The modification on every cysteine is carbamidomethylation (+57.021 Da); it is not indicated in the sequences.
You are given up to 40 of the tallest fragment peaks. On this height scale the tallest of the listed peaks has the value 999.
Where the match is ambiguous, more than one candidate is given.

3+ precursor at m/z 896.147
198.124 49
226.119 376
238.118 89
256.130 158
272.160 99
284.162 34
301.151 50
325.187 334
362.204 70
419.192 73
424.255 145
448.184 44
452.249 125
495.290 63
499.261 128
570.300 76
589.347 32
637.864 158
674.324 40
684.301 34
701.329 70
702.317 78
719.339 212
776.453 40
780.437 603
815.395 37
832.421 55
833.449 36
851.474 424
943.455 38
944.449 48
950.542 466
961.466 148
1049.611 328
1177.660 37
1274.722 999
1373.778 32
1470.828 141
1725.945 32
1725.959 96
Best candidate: SALM[Oxidation]SNVIEPASPVPQVVAPLAHAGSK (near certain, 99%)
PTMs: oxidation on M4
Chemical formula: C118H196N32O37S
Measured neutral mass: 2685.419 Da
Assignments:
ion	m/z
internal PQ-CO	198.124
internal PQ	226.119
internal PAS-H2O	238.118
internal PAS	256.130
b3	272.160
internal SPV	284.162
internal SNV	301.151
internal VPQ	325.187
y4	362.204
b4	419.192
internal VPQV	424.255
internal M[Oxidation]SNV	448.184
internal PASPV	452.249
internal PQVVA	495.290
y5	499.261
y6	570.300
y13^2	637.864
b7-H2O	701.329
b7-NH3	702.317
b7	719.339
y8	780.437
b8-NH3	815.395
b8	832.421
y9	851.474
b9-H2O	943.455
b9-NH3	944.449
y10	950.542
b9	961.466
y11	1049.611
y12	1177.660
y13	1274.722
y14	1373.778
y15	1470.828
y18	1725.959

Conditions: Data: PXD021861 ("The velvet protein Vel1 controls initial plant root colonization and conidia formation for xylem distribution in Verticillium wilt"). Sample organism: Verticillium dahliae JR2. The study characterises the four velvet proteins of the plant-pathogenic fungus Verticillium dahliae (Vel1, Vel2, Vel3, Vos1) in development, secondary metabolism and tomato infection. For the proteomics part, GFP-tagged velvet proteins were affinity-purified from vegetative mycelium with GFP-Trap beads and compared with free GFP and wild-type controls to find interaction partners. Sample details: strain: JR2; material: mycelium; medium: potato dextrose medium; time: 72 h growth; extract: GFP-Trap affinity pull-down. The protease used was trypsin. Data were collected on Q Exactive HF. Fragments with a clear isotope pattern were recalculated as singly charged ions.